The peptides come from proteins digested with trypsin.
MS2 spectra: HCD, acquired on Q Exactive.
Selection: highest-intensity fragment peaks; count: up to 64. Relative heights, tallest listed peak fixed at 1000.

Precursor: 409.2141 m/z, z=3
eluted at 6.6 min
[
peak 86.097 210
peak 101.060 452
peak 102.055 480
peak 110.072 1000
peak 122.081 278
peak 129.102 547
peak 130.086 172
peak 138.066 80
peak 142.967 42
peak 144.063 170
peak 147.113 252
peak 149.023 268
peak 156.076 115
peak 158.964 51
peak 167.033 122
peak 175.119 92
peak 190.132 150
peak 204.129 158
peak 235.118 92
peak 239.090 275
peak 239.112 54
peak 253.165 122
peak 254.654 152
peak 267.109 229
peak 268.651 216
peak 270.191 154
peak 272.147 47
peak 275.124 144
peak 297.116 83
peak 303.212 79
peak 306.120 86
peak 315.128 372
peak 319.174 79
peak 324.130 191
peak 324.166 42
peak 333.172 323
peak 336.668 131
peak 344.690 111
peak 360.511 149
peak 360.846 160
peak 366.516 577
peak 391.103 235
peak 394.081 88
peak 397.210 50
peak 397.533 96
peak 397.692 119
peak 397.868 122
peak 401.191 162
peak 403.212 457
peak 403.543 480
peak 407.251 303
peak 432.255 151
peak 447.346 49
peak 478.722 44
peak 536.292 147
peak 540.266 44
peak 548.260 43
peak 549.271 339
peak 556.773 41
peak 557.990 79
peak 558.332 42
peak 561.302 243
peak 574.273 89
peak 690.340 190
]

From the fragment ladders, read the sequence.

The precursor has m/z 409.2141 and charge 3+, which gives a neutral mass of 1224.620 Da.

From the C-terminus, the y series, with water plus one proton (19.018) as its origin:
y1 147.113: +128.095 = K
y2 303.212: +156.099 = R
y3 432.255: +129.043 = E
y4 561.302: +129.047 = E
y5 690.340: +129.038 = E
From the end of the y ladder to the whole peptide (MH+): 535.29 = a stretch that the mass alone does not identify

b ladder, read from the N-terminal end, beginning with a proton (1.007):
b2 270.191: +269.184 = a gap (could be L/I + R, in either order)
b3 407.251: +137.060 = H
b4 536.292: +129.041 = E

Reading, N- to C-terminus: [gap 269.184]HEEEERK (unresolved stretches are given as masses).

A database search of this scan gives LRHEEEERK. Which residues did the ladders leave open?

- LR: calculated 269.185, observed 269.184
Total: 1224.621 Da calculated, 1224.620 Da from the precursor.

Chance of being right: 99%
Annotation:
110.072 → imm H
129.102 → y1-18
403.543 → precursor-17^3
102.055 → imm E
403.212 → precursor-18^3
333.172 → b5^2
407.251 → b3
147.113 → y1
561.302 → y4
267.109 → internal HE
268.651 → b4^2
86.097 → imm L/I
690.340 → y5
130.086 → y1-17
401.191 → y6-18^2
204.129 → b3^2
270.191 → b2
432.255 → y3
536.292 → b4
336.668 → y5-18^2
253.165 → b2-17
397.692 → b6^2
303.212 → y2
239.112 → internal HE-28
272.147 → y4-18^2
478.722 → y7^2
540.266 → b8^2
548.260 → y8-17^2
324.166 → b5-18^2
556.773 → y8^2